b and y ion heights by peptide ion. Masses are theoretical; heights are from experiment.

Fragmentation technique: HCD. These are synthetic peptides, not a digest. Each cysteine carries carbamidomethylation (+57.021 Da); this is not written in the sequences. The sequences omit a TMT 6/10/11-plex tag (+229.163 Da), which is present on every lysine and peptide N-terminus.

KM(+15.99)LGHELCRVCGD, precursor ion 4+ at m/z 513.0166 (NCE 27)
134.045;23 <y1>, 191.066;20 <y2>, 294.218;2 <b1++>, 347.881;36 <b5+++>, 351.097;17 <y3>, 383.652;2 <y6++>, 390.895;98 <b6+++>, 428.590;31 <b7+++>,
440.194;6 <y7++>, 452.788;20 <b4++>, 481.933;6 <b8+++>, 504.716;8 <y8++>, 521.318;100 <b5++>, 533.967;21 <b9+++>, 566.990;14 <b10+++>, 573.245;3 <y9++>,
585.839;32 <b6++>, 606.266;13 <y5>, 620.333;34 <b11+++>, 639.340;22 <b12+++>, 642.381;3 <b7++>, 766.297;55 <y6>, 879.381;38 <y7>, 1008.424;13 <y8>

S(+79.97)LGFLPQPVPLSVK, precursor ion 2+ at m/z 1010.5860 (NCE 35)
376.276;39 <y1>, 397.169;15 <b1>, 475.344;11 <y2>, 510.253;2 <b2>, 562.376;24 <y3>, 567.274;6 <b3>, 597.376;3 <y9++>, 653.918;1 <y10++>,
675.460;2 <y4>, 714.343;26 <b4>, 772.513;100 <y5>, 827.427;33 <b5>, 871.581;2 <y6>, 968.634;46 <y7>, 1052.538;6 <b7>, 1096.693;2 <y8>,
1193.745;49 <y9>, 1248.659;4 <b9>, 1306.830;6 <y10>, 1453.898;1 <y11>, 1510.919;3 <y12>

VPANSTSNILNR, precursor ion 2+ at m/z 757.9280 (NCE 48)
175.119;78 <y1>, 289.162;15 <y2>, 329.239;100 <b1>, 402.246;15 <y3>, 426.291;4 <b2>, 497.328;20 <b3>, 515.330;10 <y4>, 611.371;16 <b4>,
629.373;8 <y5>, 698.403;9 <b5>, 716.405;11 <y6>, 799.451;4 <b6>, 817.453;5 <y7>, 886.483;3 <b7>, 904.485;5 <y8>, 1000.526;5 <b8>,
1018.528;3 <y9>, 1089.565;5 <y10>, 1186.617;14 <y11>

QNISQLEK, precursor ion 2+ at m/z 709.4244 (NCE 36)
358.229;69 <b1>, 376.276;76 <y1>, 472.272;81 <b2>, 505.318;46 <y2>, 585.356;60 <b3>, 618.402;44 <y3>, 672.388;33 <b4>, 746.461;26 <y4>,
800.446;50 <b5>, 833.493;100 <y5>, 913.530;34 <b6>, 946.577;27 <y6>, 1042.573;47 <b7>, 1060.620;71 <y7>

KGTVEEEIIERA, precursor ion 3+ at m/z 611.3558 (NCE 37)
246.156;20 <y2>, 294.218;7 <b1++>, 322.728;5 <b2++>, 373.252;22 <b3++>, 375.199;4 <y3>, 422.786;11 <b4++>, 487.308;23 <b5++>, 488.283;7 <y4>,
551.829;28 <b6++>, 601.367;15 <y5>, 616.350;100 <b7++>, 672.892;35 <b8++>, 729.434;7 <b9++>, 730.409;9 <y6>, 745.497;2 <b3>, 793.956;9 <b10++>,
859.452;10 <y7>, 988.495;7 <y8>, 1087.563;4 <y9>, 1188.611;2 <y10>, 1231.693;3 <b7>, 1245.632;5 <y11>

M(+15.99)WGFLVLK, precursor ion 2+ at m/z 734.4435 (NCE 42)
376.276;100 <y1>, 377.206;25 <b1>, 489.360;89 <y2>, 563.285;6 <b2>, 588.428;51 <y3>, 620.306;7 <b3>, 701.512;24 <y4>, 767.375;11 <b4>,
848.581;11 <y5>, 880.459;9 <b5>, 905.602;31 <y6>, 979.527;6 <b6>, 1091.682;17 <y7>

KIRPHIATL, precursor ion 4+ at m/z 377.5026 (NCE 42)
132.102;56 <y1>, 233.150;10 <y2>, 286.209;6 <b3+++>, 294.218;22 <b1++>, 318.560;3 <b4+++>, 350.760;20 <b2++>, 364.246;94 <b5+++>, 401.941;19 <b6+++>,
425.620;5 <b7+++>, 428.810;26 <b3++>, 459.303;8 <b8+++>, 477.337;48 <b4++>, 545.866;100 <b5++>, 587.428;9 <b1>, 602.408;4 <b6++>, 700.512;5 <b2>,
953.666;5 <b4>

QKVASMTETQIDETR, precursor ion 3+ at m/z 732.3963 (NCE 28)
175.119;29 <y1>, 276.167;100 <y2>, 358.247;22 <b2++>, 405.209;79 <y3>, 407.781;47 <b3++>, 443.300;71 <b4++>, 486.816;51 <b5++>, 520.236;16 <y4>,
552.336;45 <b6++>, 602.860;39 <b7++>, 633.320;14 <y5>, 667.381;67 <b8++>, 717.905;42 <b9++>, 761.379;13 <y6>, 781.934;53 <b10++>, 838.476;20 <b11++>,
862.427;24 <y7>, 895.990;67 <b12++>, 919.480;15 <y14++>, 960.511;41 <b13++>, 991.469;9 <y8>, 1011.035;9 <b14++>, 1092.517;13 <y9>, 1223.557;7 <y10>,
1310.589;11 <y11>, 1381.626;7 <y12>

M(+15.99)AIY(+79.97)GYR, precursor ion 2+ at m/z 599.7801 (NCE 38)
175.119;100 <y1>, 338.182;9 <y2>, 377.206;15 <b1>, 395.204;11 <y3>, 448.243;11 <b2>, 561.327;16 <b3>, 638.233;13 <y4>, 751.317;18 <y5>,
804.356;5 <b4>, 822.355;58 <y6>, 861.378;12 <b5>, 1024.441;6 <b6>

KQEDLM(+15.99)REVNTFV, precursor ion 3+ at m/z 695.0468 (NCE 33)
118.086;13 <y1>, 265.155;38 <y2>, 294.218;13 <b1++>, 358.247;10 <b2++>, 422.768;17 <b3++>, 480.282;100 <b4++>, 536.824;16 <b5++>, 587.428;4 <b1>,
610.341;7 <b6++>, 688.392;4 <b7++>, 802.448;8 <b9++>, 859.469;14 <b10++>, 909.993;15 <b11++>, 959.556;5 <b4>, 983.527;4 <b12++>, 1124.577;5 <y9>

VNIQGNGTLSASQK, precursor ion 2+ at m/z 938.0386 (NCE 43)
329.239;62 <b1>, 376.276;43 <y1>, 443.282;100 <b2>, 504.334;16 <y2>, 556.366;23 <b3>, 591.366;22 <y3>, 662.403;10 <y4>, 684.424;15 <b4>,
741.446;5 <b5>, 749.435;14 <y5>, 855.489;5 <b6>, 862.520;5 <y6>, 912.510;5 <b7>, 963.567;1 <y7>, 1013.558;5 <b8>, 1020.589;3 <y8>,
1126.642;2 <b9>, 1134.632;1 <y9>, 1191.653;4 <y10>, 1213.674;2 <b10>, 1319.712;1 <y11>

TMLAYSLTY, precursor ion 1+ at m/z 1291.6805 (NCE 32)
283.129;1 <y2>, 331.218;16 <b1>, 462.258;42 <b2>, 575.342;67 <b3>, 646.380;100 <b4>, 809.443;61 <b5>, 896.475;65 <b6>, 1009.559;19 <b7>,
1110.607;17 <b8>

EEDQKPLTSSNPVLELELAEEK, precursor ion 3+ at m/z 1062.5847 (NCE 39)
359.213;9 <b1>, 376.276;40 <y1>, 488.255;6 <b2>, 505.318;25 <y2>, 530.808;11 <y7++>, 544.803;18 <b5++>, 603.282;39 <b3>, 634.361;32 <y3>,
649.871;13 <b7++>, 700.395;13 <b8++>, 705.398;42 <y4>, 731.341;5 <b4>, 743.911;19 <b9++>, 787.427;14 <b10++>, 818.482;22 <y5>, 844.449;100 <b11++>,
892.975;21 <b12++>, 942.509;34 <b13++>, 947.525;18 <y6>, 999.051;15 <b14++>, 1060.609;28 <y7>, 1063.573;17 <b15++>, 1088.599;19 <b5>, 1189.651;18 <y8>,
1302.735;14 <y9>, 1498.857;8 <y11>